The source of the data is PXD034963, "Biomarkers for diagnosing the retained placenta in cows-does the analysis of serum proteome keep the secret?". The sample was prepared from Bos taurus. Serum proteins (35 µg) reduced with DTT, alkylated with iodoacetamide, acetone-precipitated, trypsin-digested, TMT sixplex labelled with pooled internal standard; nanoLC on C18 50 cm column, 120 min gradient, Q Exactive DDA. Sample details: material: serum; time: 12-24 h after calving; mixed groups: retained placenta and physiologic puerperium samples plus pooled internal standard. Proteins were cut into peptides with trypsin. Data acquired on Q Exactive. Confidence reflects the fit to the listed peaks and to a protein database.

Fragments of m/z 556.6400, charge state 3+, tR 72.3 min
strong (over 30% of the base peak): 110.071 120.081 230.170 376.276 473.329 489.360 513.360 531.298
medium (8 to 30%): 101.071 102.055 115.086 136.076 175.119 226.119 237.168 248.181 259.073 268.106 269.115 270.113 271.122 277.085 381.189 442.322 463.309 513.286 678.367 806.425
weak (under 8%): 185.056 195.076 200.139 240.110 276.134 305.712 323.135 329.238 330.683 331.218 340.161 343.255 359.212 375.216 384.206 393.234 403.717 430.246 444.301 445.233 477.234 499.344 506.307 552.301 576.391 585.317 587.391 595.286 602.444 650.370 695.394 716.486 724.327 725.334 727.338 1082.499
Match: [+229.1629]-EATFQM[+15.9949]ELPK[+229.1629]
ID confidence: 99%
Modifications: a TMT 6/10/11-plex tag on the N-terminus, oxidation on M6 and a TMT 6/10/11-plex tag on K10; Chemical formula: C69[13C]8H124N14[15N]2O22S; Monoisotopic mass: 1666.9006 Da; Precursor mass error: -1.4 ppm; Explained intensity: 49%; Bonds covered: 8 of 9; Species: Bos taurus; Neutral mass: 1666.898 Da
Assignments:
473.329  y(2)
376.276  y(1)
230.170  intact tag
120.081  imm. F
531.298  b(3)
806.425  b(5)
678.367  b(4)
101.071  imm. Q
102.055  imm. E
237.168  y(2)^2
513.286  b(3)-H2O
430.246  b(2)
1082.499  b(7)
359.212  b(1)
650.370  a(4)
331.218  a(1)